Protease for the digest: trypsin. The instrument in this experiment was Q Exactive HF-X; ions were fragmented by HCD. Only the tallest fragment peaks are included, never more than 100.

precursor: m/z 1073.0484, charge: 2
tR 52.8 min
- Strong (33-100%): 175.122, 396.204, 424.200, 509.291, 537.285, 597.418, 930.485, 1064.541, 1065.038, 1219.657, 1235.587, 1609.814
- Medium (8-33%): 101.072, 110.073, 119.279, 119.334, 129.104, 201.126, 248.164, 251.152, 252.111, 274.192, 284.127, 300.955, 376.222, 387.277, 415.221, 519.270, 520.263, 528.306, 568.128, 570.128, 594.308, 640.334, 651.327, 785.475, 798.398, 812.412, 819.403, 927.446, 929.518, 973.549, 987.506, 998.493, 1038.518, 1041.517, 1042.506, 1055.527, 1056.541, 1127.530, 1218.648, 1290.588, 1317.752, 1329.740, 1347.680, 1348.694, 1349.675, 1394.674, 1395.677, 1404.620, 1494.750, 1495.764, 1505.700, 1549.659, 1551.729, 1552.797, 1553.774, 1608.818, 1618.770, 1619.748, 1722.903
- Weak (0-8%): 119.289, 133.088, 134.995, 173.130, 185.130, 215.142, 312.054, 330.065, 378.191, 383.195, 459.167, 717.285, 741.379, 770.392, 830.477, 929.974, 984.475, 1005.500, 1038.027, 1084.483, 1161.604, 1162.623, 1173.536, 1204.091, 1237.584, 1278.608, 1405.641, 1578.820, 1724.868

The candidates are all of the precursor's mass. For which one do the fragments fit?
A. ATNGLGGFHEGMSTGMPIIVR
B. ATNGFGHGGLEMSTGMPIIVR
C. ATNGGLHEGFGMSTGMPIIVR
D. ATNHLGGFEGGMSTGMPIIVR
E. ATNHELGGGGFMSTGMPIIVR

Option D. A count of matched b and y ions gives 8 for A, 7 for B, 10 for C, 17 for D and 8 for E.

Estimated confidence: 99%
Explained peaks:
175.122 → y1
274.192 → y2
387.277 → y3
597.418 → y5
785.475 → y7
973.549 → y9
1218.648 → y12
1347.680 → y13
1494.750 → y14
1608.818 → y16
929.974 → y18^2
424.200 → b4
537.285 → b5
594.308 → b6
651.327 → b7
798.398 → b8
927.446 → b9
984.475 → b10
519.270 → b5-H2O
520.263 → b5-NH3
396.204 → a4
509.291 → a5
1064.541 → prec-NH3^2
110.073 → Imm-H
1065.038 → prec-NH3^2 13C
1219.657 → y12 13C
1348.694 → y13 13C
1495.764 → y14 13C